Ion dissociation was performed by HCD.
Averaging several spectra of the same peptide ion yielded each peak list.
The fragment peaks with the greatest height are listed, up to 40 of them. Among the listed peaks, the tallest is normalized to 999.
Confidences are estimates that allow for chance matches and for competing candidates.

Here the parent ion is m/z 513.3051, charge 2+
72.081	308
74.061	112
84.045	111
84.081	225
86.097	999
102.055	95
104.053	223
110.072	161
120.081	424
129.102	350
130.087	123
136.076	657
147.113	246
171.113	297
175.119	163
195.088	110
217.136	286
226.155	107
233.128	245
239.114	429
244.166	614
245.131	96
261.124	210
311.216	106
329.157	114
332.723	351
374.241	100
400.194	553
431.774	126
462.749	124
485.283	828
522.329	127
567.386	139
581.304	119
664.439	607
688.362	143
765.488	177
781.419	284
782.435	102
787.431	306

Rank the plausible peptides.
YPTPPIIPK [near certain, 99%]

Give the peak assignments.
147.113 -> y1 | 244.166 -> y2 | 567.386 -> y5 | 664.439 -> y6 | 332.723 -> y6++ | 765.488 -> y7 | 431.774 -> y8++ | 261.124 -> b2 | 129.102 -> y1-H2O | 130.087 -> y1-NH3 | 226.155 -> y2-H2O | 374.241 -> y7-H2O++ | 233.128 -> a2 | 74.061 -> imm T | 84.081 -> imm K-NH3 | 86.097 -> imm L/I | 136.076 -> imm Y

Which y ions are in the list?
y1, y2, y5, y6, y7 and y8.

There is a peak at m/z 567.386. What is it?
m/z: 567.386 | Ion: y5 | Description: the last 5 residues (PIIPK), charge 1+